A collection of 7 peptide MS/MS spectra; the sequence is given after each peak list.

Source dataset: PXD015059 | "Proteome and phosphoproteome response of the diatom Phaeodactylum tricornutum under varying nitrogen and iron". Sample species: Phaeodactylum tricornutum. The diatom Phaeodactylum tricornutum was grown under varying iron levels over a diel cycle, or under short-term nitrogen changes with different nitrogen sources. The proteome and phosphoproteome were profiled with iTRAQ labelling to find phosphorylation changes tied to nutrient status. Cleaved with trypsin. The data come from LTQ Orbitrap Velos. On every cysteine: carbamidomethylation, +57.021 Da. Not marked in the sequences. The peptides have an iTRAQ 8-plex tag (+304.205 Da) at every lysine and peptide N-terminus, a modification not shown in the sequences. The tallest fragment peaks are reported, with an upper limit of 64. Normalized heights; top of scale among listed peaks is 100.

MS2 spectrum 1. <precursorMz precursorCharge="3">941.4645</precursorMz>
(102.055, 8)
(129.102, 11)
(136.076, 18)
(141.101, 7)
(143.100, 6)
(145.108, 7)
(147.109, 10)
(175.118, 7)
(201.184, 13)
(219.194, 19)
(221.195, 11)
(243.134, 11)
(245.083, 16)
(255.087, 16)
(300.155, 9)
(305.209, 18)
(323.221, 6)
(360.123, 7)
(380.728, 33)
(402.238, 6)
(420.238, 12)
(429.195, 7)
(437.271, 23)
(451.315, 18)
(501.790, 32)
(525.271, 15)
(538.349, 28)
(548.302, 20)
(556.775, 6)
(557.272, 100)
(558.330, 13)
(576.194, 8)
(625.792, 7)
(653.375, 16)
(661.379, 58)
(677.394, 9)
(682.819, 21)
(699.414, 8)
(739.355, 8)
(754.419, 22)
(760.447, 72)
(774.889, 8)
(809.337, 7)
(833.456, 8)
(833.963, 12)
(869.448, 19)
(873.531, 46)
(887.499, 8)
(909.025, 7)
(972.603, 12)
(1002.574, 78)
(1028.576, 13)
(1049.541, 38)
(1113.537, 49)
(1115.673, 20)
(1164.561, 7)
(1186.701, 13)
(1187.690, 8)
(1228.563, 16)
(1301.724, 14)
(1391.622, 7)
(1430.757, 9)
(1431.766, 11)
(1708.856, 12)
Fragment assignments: 451.32 (y1), 538.35 (y2), 653.38 (y3), 754.42 (y4), 869.45 (y5), 1113.54 (y7), 557.27 (y7(2+)), 1228.56 (y8), 1391.62 (y9), 420.24 (b1), 548.30 (b3), 661.38 (b4), 760.45 (b5), 873.53 (b6), 1002.57 (b7), 1186.70 (b9), 1301.72 (b10), 1430.76 (b11), 1708.86 (b13), 1049.54 (y7-CH4SO), 525.27 (y7-CH4SO(2+)), 809.34 (y11-H2O(2+)), 1164.56 (y18-NH3(2+)), 243.13 (internal LE), 300.16 (internal LAD), 360.12 (internal DPM(ox)), 429.20 (internal ELAD), 576.19 (internal PM(ox)DTD), 102.06 (imm. E), 136.08 (imm. Y), 305.21 (intact tag), 1431.77 (b11+i)
Assignment: DGAIVLELADEYDPM(ox)DTDSK at M+1
Assignment confidence: good, 95%
Other candidates: DGAIVLELADEYDP(ox)MDTDSK at M+1, speculative, 5%
The doubt is over which residue is modified.

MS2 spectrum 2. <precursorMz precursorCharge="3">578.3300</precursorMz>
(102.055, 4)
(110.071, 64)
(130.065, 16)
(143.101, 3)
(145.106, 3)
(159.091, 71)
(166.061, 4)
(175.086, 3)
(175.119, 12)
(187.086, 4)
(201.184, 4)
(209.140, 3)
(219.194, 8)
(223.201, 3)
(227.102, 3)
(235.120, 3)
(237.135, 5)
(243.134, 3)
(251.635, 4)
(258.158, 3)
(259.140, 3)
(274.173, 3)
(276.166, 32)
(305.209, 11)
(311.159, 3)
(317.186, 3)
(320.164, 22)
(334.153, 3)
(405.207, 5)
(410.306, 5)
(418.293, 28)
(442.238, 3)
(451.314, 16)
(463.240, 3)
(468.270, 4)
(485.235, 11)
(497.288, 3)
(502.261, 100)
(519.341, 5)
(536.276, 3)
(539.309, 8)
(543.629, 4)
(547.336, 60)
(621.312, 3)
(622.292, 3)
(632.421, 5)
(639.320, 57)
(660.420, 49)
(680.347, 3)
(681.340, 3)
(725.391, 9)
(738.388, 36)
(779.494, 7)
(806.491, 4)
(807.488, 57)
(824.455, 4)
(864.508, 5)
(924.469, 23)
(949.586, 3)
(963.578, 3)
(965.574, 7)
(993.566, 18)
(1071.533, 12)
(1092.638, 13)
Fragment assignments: 175.12 (y1), 276.17 (y2), 405.21 (y3), 502.26 (y4), 251.64 (y4(2+)), 639.32 (y5), 320.16 (y5(2+)), 738.39 (y6), 924.47 (y7), 1071.53 (y8), 536.28 (y8(2+)), 418.29 (b1), 547.34 (b2), 660.42 (b3), 807.49 (b4), 993.57 (b5), 1092.64 (b6), 258.16 (y2-H2O), 259.14 (y2-NH3), 485.24 (y4-NH3), 621.31 (y5-H2O), 622.29 (y5-NH3), 311.16 (y5-H2O(2+)), 519.34 (a2), 632.42 (a3), 779.49 (a4), 965.57 (a5), 209.14 (internal VH-CO), 227.10 (internal PE), 235.12 (internal HP), 237.14 (internal VH), 243.13 (internal EI), 334.15 (internal FW), 102.06 (imm. E), 110.07 (imm. H), 159.09 (imm. W)
Assignment: IEIFWVHPETR at M+2
Assignment confidence: firm, 99%

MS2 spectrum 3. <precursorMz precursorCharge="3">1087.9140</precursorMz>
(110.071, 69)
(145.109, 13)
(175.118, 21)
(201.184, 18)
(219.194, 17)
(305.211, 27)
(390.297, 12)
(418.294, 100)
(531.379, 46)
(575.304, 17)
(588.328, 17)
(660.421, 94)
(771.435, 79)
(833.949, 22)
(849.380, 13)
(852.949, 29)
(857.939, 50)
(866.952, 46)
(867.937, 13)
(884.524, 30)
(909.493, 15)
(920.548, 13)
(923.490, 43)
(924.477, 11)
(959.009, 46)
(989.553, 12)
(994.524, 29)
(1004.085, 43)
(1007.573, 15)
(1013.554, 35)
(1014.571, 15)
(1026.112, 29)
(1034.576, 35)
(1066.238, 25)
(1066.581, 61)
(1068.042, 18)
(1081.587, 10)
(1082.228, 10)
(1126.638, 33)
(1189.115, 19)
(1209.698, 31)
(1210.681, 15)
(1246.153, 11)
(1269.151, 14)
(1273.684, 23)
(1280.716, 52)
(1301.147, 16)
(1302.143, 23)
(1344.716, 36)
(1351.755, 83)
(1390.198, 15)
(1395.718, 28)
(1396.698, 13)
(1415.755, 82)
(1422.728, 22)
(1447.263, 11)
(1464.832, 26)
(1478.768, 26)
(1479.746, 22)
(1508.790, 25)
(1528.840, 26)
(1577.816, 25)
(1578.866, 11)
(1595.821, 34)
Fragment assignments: 175.12 (y1), 575.30 (y5), 771.44 (y7), 884.52 (y8), 1013.55 (y9), 1126.64 (y10), 1273.68 (y11), 1344.72 (y12), 1415.76 (y13), 1528.84 (y14), 1301.15 (y23(2+)), 418.29 (b1), 531.38 (b2), 660.42 (b3), 920.55 (b5), 1007.57 (b6), 1395.72 (b9), 1508.79 (b10), 1595.82 (b11), 866.95 (b12(2+)), 923.49 (b13(2+)), 959.01 (b14(2+)), 994.52 (b15(2+)), 1068.04 (b16(2+)), 1189.12 (b18(2+)), 1280.72 (y12-CH4SO), 1351.76 (y13-CH4SO), 1464.83 (y14-CH4SO), 1269.15 (y23-CH4SO(2+)), 989.55 (b6-H2O), 1577.82 (b11-H2O), 857.94 (b12-H2O(2+)), 390.30 (a1), 1066.24 (precursor-CH4SO(3+)), 1081.59 (precursor-H2O(3+)), 110.07 (imm. H), 305.21 (intact tag), 1066.58 (precursor-CH4SO(3+)+i)
Assignment: IIEPYSCVELSHIAAM(ox)IELPVATVER at M+1
Assignment confidence: firm, 99%

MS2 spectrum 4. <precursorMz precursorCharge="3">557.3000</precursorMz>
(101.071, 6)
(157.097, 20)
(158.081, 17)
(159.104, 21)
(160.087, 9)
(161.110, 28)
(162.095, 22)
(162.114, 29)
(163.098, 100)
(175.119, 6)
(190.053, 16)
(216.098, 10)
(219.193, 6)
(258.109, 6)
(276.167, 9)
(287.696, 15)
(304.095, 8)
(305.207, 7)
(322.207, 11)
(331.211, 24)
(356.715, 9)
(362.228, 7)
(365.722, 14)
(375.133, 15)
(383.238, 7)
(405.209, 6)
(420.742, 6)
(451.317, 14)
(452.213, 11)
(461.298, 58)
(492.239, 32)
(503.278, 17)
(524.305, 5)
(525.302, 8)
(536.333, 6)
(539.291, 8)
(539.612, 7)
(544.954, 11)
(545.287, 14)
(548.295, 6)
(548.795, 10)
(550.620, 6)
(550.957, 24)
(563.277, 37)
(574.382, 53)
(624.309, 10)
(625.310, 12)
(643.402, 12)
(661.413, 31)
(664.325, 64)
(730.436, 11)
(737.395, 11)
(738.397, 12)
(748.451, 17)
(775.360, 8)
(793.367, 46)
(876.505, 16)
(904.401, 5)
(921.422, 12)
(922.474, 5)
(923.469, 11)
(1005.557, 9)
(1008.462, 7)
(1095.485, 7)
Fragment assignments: 175.12 (y1), 276.17 (y2), 405.21 (y3), 492.24 (y4), 563.28 (y5), 664.33 (y6), 793.37 (y7), 921.42 (y8), 1008.46 (y9), 1095.49 (y10), 362.23 (b1), 461.30 (b2), 574.38 (b3), 661.41 (b4), 748.45 (b5), 876.51 (b6), 1005.56 (b7), 775.36 (y7-H2O), 904.40 (y8-NH3), 452.21 (y8-H2O(2+)), 643.40 (b4-H2O), 730.44 (b5-H2O), 550.96 (precursor-H2O(3+)), 216.10 (internal SQ), 258.11 (internal QE), 101.07 (imm. Q)
Assignment: GVLSSQETASETR at M+1
Assignment confidence: firm, 99%

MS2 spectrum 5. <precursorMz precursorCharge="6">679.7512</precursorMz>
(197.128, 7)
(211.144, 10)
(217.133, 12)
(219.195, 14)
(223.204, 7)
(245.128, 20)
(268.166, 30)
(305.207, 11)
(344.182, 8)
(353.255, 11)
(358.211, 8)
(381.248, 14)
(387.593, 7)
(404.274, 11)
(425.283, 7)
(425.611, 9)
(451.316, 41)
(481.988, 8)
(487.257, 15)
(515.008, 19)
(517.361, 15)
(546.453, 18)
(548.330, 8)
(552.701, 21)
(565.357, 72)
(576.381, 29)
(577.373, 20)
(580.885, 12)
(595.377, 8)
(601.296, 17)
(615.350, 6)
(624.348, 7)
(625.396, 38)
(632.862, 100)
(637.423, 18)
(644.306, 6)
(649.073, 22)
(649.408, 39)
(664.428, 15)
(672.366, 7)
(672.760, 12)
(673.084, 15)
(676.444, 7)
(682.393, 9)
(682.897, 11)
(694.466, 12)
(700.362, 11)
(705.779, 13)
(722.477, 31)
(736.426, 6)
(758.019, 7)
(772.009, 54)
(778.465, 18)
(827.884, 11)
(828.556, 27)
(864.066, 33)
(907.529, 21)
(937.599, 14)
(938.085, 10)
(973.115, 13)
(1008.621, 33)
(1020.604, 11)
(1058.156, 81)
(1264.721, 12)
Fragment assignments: 451.32 (y1), 565.36 (y2), 664.43 (y3), 778.47 (y4), 907.53 (y5), 1020.60 (y6), 1264.72 (y8), 632.86 (y8(2+)), 682.39 (y9(2+)), 404.27 (b1), 517.36 (b2), 580.89 (b5(2+)), 637.42 (b6(2+)), 722.48 (b8(2+)), 772.01 (b9(2+)), 828.56 (b10(2+)), 864.07 (b11(2+)), 937.60 (b12(2+)), 973.12 (b13(2+)), 1008.62 (b14(2+)), 1058.16 (b15(2+)), 548.33 (y2-NH3), 624.35 (y8-NH3(2+)), 197.13 (internal VP), 211.14 (internal LP), 217.13 (internal PF-CO), 245.13 (internal PF), 268.17 (internal AVP), 358.21 (internal PFI), 381.25 (internal AVPL), 595.38 (internal PLGLIT), 601.30 (internal PFIEN), 700.36 (internal PFIENV), 682.90 (y9(2+)+i)
Assignment: VLPNKLLGVLAM(ox)AAVPLGLITVPFIENVNK at M+1
Assignment confidence: firm, 99%

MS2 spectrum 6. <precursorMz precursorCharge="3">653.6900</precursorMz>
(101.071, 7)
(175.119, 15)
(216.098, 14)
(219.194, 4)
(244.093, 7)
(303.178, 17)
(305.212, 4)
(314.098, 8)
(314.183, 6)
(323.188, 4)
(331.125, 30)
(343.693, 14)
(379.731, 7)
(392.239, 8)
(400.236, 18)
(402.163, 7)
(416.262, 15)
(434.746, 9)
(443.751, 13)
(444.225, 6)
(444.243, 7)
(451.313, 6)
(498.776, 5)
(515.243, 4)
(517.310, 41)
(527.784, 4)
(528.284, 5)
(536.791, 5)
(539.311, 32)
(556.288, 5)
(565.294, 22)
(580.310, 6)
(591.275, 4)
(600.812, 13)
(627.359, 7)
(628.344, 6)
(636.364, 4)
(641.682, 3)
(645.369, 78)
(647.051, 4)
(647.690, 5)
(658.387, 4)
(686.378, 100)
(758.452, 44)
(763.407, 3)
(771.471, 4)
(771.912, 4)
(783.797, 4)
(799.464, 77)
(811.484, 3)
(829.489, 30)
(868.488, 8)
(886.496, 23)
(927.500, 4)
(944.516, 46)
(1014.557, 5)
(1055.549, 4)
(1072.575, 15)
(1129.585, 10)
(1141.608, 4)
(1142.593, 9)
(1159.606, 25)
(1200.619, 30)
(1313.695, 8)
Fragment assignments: 175.12 (y1), 303.18 (y2), 416.26 (y3), 517.31 (y4), 645.37 (y5), 323.19 (y5(2+)), 758.45 (y6), 379.73 (y6(2+)), 829.49 (y7), 944.52 (y8), 1072.58 (y9), 536.79 (y9(2+)), 1159.61 (y10), 580.31 (y10(2+)), 539.31 (b2), 686.38 (b3), 799.46 (b4), 886.50 (b5), 1014.56 (b6), 1129.59 (b7), 1200.62 (b8), 1313.70 (b9), 627.36 (y5-H2O), 628.34 (y5-NH3), 314.18 (y5-H2O(2+)), 811.48 (y7-H2O), 1055.55 (y9-NH3), 527.78 (y9-H2O(2+)), 868.49 (b5-H2O), 658.39 (a3), 771.47 (a4), 647.69 (precursor-NH3(3+)), 216.10 (internal SQ), 244.09 (internal QD), 331.13 (internal SQD), 402.16 (internal SQDA), 101.07 (imm. Q), 305.21 (intact tag), 528.28 (y9-H2O(2+)+i)
Assignment: SFFISQDAIQTIQR at M+1
Assignment confidence: firm, 99%

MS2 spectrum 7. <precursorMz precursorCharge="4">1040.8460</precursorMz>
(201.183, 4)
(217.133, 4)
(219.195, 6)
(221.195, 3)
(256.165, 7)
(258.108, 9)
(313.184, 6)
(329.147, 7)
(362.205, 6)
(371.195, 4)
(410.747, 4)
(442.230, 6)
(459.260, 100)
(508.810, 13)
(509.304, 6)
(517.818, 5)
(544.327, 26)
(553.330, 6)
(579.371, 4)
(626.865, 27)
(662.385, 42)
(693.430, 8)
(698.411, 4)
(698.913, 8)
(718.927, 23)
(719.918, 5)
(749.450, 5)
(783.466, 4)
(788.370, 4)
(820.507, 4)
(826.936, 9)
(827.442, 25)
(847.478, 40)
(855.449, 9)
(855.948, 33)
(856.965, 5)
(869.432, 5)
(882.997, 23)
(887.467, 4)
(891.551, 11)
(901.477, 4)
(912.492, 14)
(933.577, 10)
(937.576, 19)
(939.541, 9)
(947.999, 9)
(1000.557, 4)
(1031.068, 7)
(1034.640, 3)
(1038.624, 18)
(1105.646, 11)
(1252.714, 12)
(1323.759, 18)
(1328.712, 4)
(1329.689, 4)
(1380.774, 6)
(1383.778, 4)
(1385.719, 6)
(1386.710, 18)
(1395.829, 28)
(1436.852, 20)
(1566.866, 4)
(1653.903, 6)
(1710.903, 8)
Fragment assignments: 362.21 (y3), 459.26 (y4), 891.55 (y5), 1038.62 (y6), 1395.83 (y9), 698.41 (y9(2+)), 749.45 (b4), 933.58 (b6), 1034.64 (b7), 1105.65 (b8), 1252.71 (b9), 1323.76 (b10), 1436.85 (b11), 313.18 (internal AIQ), 329.15 (internal QEA), 442.23 (internal AIQE), 937.58 (internal PFLFK), 698.91 (y9(2+)+i)
Assignment: LAM(ox)IAITAFAIQEAIVGTSVVDQTPFLFKPPFV at M+1
Assignment confidence: good, 85%